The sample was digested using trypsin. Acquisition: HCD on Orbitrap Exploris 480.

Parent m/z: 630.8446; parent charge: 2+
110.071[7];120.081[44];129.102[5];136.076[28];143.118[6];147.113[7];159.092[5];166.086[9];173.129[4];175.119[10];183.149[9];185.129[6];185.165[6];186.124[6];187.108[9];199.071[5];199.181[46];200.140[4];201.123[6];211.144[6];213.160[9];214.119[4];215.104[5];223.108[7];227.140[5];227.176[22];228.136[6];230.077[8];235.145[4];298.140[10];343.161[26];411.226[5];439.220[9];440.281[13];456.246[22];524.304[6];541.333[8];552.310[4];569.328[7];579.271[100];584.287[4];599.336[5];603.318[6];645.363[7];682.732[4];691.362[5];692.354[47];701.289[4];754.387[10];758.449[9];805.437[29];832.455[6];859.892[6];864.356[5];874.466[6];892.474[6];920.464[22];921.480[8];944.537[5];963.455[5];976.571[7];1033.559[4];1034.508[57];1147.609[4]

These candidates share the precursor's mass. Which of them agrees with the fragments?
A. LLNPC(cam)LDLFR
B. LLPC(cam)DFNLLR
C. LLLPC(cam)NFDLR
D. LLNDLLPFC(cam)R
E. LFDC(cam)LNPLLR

Choice D (LLNDLLPFC(cam)R).

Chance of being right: 0.99
Explained peaks: 120.081 = imm(F); 175.119 = y1; 183.149 = internal LP-CO; 199.181 = a2; 200.140 = internal LN-CO; 211.144 = internal LP; 227.176 = b2; 228.136 = internal LN; 230.077 = internal ND; 343.161 = internal LND; 439.220 = b4-NH3; 456.246 = b4; 541.333 = a5; 569.328 = b5; 579.271 = y4; 692.354 = y5; 805.437 = y6; 920.464 = y7; 1034.508 = y8